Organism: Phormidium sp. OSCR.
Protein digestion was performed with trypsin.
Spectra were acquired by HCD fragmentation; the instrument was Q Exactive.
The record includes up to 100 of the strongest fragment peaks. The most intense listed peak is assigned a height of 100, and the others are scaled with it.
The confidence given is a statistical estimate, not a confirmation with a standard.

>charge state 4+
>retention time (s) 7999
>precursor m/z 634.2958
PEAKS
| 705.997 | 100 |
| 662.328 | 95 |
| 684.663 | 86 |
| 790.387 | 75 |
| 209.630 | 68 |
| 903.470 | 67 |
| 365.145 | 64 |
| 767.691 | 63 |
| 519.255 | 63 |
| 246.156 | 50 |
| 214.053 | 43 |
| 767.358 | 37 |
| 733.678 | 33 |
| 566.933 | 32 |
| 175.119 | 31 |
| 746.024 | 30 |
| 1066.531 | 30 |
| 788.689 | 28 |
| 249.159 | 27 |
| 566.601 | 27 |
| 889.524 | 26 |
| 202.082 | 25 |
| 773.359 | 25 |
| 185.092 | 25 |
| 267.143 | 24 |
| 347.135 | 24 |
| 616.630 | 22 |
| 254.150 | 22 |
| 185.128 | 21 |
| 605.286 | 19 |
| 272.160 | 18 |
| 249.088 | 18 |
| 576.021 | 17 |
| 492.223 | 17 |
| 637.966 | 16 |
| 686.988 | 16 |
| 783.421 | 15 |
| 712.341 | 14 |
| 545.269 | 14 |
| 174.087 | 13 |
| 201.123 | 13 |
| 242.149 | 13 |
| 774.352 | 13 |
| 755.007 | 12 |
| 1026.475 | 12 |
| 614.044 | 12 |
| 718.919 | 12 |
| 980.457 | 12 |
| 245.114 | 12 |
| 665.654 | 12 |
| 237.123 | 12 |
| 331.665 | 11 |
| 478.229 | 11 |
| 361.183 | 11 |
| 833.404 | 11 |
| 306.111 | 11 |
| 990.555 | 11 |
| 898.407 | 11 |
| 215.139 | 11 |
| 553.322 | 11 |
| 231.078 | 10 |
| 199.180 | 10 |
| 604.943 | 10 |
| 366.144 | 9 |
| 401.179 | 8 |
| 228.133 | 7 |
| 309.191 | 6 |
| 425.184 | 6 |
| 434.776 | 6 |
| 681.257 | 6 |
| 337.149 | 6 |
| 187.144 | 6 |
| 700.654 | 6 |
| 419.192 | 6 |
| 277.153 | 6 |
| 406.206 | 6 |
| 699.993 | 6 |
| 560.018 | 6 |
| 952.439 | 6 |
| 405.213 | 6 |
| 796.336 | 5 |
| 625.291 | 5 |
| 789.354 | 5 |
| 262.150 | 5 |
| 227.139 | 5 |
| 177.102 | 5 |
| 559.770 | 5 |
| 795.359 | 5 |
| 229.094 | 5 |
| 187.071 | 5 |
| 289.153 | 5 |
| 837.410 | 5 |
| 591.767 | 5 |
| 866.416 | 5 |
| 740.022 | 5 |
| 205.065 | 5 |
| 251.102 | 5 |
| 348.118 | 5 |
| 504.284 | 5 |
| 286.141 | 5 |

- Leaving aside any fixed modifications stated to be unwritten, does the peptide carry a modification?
  Yes. Modification(s): oxidation on M4 and oxidation on M10.

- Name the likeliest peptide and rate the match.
  GITM[Oxidation]GFVDLM[Oxidation]REDFVEEDRSR [99%]

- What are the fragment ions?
  175.119 is y(1); 209.630 is y(3)^2; 254.150 is b(3)-H2O; 262.150 is y(2); 267.143 is y(4)^2; 272.160 is b(3); 306.111 is internal TM[Oxidation]G; 331.665 is y(5)^2; 401.179 is internal RED; 419.192 is b(4); 519.255 is y(8)^2; 566.601 is y(13)^3; 566.933 is y(13)^3 M+1; 591.767 is y(19)^4; 604.943 is y(14)^3; 637.966 is y(15)^3; 686.988 is y(16)^3; 705.997 is y(17)^3; 755.007 is y(18)^3; 773.359 is y(6)-H2O; 788.689 is y(19)^3